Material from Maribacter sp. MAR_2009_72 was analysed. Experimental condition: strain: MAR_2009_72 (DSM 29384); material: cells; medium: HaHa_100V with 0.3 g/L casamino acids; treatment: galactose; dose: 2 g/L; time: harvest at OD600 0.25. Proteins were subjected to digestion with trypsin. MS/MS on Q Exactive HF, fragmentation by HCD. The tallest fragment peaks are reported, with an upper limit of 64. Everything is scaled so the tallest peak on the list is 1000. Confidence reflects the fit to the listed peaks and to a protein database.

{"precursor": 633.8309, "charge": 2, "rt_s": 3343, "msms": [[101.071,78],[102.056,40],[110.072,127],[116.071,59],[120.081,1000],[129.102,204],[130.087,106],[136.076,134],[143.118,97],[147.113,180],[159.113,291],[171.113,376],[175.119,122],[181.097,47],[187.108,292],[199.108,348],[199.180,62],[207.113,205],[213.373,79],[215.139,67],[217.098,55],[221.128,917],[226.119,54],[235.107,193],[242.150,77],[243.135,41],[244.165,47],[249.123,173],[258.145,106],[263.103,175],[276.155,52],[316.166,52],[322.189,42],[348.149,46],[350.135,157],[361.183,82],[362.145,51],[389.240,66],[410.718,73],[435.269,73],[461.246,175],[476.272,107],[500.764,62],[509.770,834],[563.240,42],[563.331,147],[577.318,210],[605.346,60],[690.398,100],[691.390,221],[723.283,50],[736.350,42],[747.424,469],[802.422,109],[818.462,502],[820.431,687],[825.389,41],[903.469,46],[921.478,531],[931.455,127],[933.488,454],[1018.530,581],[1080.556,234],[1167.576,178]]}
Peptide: VSFDAGLTSLEK [very strong, 99%]
PTMs: none | Formula: C56H91N13O20 | Calculated monoisotopic mass: 1265.6503 Da | Matched intensity: 38% | Bond coverage: 10 of 11 | Residues the ladder does not order: V1-S2
Peak assignments:
m/z 147.11: y(1)
m/z 276.16: y(2)
m/z 389.24: y(3)
m/z 476.27: y(4)
m/z 577.32: y(5)
m/z 690.40: y(6)
m/z 747.42: y(7)
m/z 818.46: y(8)
m/z 933.49: y(9)
m/z 1080.56: y(10)
m/z 187.11: b(2)
m/z 129.10: y(1)-H2O
m/z 130.09: y(1)-NH3
m/z 258.15: y(2)-H2O
m/z 316.17: b(3)-H2O
m/z 159.11: a(2)
m/z 242.15: int AGL
m/z 350.14: int SFD
m/z 102.06: Imm-E
m/z 120.08: Imm-F